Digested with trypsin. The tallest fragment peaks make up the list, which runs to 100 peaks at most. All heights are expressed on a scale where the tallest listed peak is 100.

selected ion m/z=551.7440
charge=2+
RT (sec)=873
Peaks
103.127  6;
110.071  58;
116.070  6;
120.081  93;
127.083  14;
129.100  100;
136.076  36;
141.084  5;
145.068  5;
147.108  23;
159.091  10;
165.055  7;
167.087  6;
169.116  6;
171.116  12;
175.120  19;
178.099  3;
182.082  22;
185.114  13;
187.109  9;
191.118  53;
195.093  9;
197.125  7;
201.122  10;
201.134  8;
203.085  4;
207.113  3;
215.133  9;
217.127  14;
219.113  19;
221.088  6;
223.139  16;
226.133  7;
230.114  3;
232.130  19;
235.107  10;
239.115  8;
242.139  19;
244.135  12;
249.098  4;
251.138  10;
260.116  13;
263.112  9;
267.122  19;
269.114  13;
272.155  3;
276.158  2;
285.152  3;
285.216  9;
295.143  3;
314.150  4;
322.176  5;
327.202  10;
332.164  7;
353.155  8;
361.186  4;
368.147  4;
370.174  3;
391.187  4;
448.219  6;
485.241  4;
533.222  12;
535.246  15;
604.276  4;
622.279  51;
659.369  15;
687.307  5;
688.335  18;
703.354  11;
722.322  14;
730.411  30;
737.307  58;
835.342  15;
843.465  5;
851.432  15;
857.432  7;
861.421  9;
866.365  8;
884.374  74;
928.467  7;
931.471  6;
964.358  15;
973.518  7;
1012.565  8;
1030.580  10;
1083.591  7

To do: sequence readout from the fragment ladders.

The precursor, m/z 551.7440 with charge state 2+, has neutral mass 1101.473 Da.

The y ions, taken from the C-terminus, build up from water plus a proton (19.018):
y1 175.120: +156.102 = R
y 361.186: +186.066 = a mass that would fit W, or A + D, or E + G
y 448.219: +87.033 = S
y 535.246: +87.027 = S
y 622.279: +87.033 = S
y 737.307: +115.028 = D
y 884.374: +147.067 = F
Taking the last y ion from MH+ leaves 218.11 = a mass that would fit A + F

Combined: (218.11 Da)FDSSS(186.066 Da)R. These steps give only the mass of each gap.

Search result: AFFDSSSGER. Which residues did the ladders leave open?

AF accounts for the 218.11 gap (calc. 218.106).
GE accounts for the 186.066 gap (calc. 186.064).
The whole peptide comes to 1101.473 Da, against 1101.473 measured.

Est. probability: 99%
Identified fragments:
immonium F: 120.08
y1: 175.12
a2: 191.12
b2: 219.11
y3: 361.19
y4: 448.22
y5: 535.25
y6-H2O: 604.28
y6: 622.28
y7: 737.31
y8-H2O: 866.37
y8: 884.37